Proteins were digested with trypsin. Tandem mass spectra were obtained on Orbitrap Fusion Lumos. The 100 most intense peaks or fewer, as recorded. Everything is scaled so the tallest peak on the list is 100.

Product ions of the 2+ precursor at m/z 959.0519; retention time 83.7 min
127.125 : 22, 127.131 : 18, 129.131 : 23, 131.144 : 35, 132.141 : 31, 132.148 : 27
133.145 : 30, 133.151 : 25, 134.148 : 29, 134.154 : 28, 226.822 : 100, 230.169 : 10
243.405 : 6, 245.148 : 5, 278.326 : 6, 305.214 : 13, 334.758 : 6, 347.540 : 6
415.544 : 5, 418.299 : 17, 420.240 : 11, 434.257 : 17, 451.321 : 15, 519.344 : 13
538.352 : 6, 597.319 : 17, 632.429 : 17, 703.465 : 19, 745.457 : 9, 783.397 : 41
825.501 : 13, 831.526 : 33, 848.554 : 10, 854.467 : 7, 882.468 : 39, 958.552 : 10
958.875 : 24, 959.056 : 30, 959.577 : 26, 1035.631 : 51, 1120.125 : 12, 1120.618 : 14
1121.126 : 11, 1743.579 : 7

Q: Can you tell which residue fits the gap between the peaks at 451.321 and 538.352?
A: The peaks are 87.031 apart, matching serine (S) with residue mass 87.032.

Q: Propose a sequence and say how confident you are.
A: (+304.21)-EYWVPISSLSK(+304.21)
Reliability: confident

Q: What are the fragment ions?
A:
127.125  tag reporter
127.131  tag reporter
129.131  tag reporter
131.144  tag reporter
132.141  tag reporter
132.148  tag reporter
133.145  tag reporter
133.151  tag reporter
134.148  tag reporter
134.154  tag reporter
305.214  tag ion
434.257  b1
451.321  y1
538.352  y2
597.319  b2
783.397  b3
825.501  y5
854.467  a4
882.468  b4
959.056  precursor++
1035.631  y7

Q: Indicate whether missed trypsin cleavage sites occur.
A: Zero missed sites.

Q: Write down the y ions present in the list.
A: y1, y2, y5 and y7.

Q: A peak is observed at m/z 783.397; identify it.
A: For m/z 783.397, the assignment is b3: the first 3 residues (EYW), charge 1+.